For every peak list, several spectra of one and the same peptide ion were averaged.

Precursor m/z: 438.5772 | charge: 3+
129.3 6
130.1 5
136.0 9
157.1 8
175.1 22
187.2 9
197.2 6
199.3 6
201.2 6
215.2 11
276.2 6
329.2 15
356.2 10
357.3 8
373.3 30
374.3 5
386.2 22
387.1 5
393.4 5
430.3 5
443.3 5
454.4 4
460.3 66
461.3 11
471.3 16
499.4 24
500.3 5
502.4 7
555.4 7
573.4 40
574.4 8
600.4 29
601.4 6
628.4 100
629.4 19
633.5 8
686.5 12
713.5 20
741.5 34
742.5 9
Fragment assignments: 129.3 is a1, 157.1 is y1-H2O, 175.1 is y1, 187.2 is y3++, 197.2 is b2-NH3, 276.2 is y2, 329.2 is b3, 356.2 is y3-NH3, 373.3 is y3, 374.3 is y3 iso1, 386.2 is b4, 387.1 is b4 iso1, 443.3 is y4-NH3, 460.3 is y4, 461.3 is y4 iso1, 471.3 is b9++ or a5, 499.4 is b5, 500.3 is b5 iso1, 555.4 is y5-H2O, 573.4 is y5, 574.4 is y5 iso1, 628.4 is b6, 629.4 is b6 iso1, 686.5 is y6, 741.5 is b7, 742.5 is b7 iso1
First choice: RGDGLELLSPTR (confidence 0.99)
Mods: none | Formula: C55H96N18O19 | Cleavages seen: 9 of 11 | Order not shown by the fragments: R1-D3

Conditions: Source species: Zea mays. The experiment used HCD for fragmentation. MS2 resolution: low (0.5 m/z tolerance).